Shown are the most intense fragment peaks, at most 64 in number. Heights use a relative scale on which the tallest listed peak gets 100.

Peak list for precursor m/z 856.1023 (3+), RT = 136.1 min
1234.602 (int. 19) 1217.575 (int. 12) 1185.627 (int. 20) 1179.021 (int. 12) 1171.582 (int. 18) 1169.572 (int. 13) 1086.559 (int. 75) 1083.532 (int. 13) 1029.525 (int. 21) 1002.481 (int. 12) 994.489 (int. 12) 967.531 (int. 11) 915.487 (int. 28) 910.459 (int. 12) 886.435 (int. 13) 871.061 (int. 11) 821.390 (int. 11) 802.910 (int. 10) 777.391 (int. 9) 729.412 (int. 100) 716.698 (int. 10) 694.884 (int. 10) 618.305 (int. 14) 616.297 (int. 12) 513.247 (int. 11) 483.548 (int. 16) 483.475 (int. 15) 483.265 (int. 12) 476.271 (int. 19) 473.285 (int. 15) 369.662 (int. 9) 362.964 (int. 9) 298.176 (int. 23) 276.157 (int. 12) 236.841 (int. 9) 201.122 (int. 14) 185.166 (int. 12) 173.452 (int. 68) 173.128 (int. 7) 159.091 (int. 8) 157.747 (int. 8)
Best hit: TTLFNGLTGSNQFVGNWPGVTVEK (confidence 90%)
Molecular formula: C116H176N30O36 | Theoretical neutral mass: 2565.2864 Da | Cleavages seen: 9 of 23 | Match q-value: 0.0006
Peak identities:
mz,ion
276.157,y2
476.271,y4
729.412,y7
915.487,y8
1029.525,y9
1086.559,y10
1185.627,y11
910.459,y17++
1234.602,b12
298.176,b3-H2O
616.297,b6-H2O
1217.575,b12-NH3
173.128,int VT-CO
201.122,int VT
159.091,Imm-W

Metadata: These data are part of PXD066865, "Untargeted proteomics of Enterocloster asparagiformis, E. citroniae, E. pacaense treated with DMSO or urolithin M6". Study of urolithin metabolism by gut Enterocloster species. Cultures of E. asparagiformis, E. citroniae and E. pacaense were treated with urolithin M6 or DMSO vehicle, and untargeted proteomics was used to find proteins induced by the urolithin, leading to a 10-hydroxy urolithin dehydroxylase operon (uxd). Recorded for this sample: material: cell lysate; treatment: vehicle (DMSO); time: 4 h. Proteins were digested with trypsin. Acquisition was done on Orbitrap Fusion.